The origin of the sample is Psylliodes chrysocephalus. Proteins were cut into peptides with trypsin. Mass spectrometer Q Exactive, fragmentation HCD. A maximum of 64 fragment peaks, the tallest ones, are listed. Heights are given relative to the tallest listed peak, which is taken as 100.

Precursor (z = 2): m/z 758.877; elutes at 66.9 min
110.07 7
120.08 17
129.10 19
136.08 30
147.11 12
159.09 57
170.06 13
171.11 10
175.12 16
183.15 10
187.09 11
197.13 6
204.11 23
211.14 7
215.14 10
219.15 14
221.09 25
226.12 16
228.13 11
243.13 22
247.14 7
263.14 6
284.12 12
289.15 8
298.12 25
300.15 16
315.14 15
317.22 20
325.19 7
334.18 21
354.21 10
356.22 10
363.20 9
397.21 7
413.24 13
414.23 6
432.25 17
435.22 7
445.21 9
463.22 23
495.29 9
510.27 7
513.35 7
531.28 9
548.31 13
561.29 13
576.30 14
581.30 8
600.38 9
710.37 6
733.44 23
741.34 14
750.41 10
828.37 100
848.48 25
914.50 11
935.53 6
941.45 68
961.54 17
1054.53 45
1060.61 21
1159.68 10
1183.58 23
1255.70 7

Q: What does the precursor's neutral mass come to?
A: First m/z − 1.00728, then × 2: 1515.739 Da.

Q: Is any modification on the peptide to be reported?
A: Yes, specifically carbamidomethylation on C8.

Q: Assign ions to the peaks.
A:
mz,ion
175.12,y1 +R
363.20,y3 +TS
510.27,y4 +F
581.30,y5 +A
741.34,y6 +C(+57.02)
828.37,y7 +S
941.45,y8 +I
1054.53,y9 +L
1183.58,y10 +E
221.09,b2 +YG
334.18,b3 +L
463.22,b4 +E
576.30,b5 +L
445.21,b4-18
435.22,a4
548.31,a5
171.11,internal GL
215.14,internal LE-28
243.13,internal LE
300.15,internal GLE
356.22,internal LEL
413.24,internal GLEL
120.08,imm F
136.08,imm Y

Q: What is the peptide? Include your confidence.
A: YGLELISC(+57.02)AFTSR [0.99]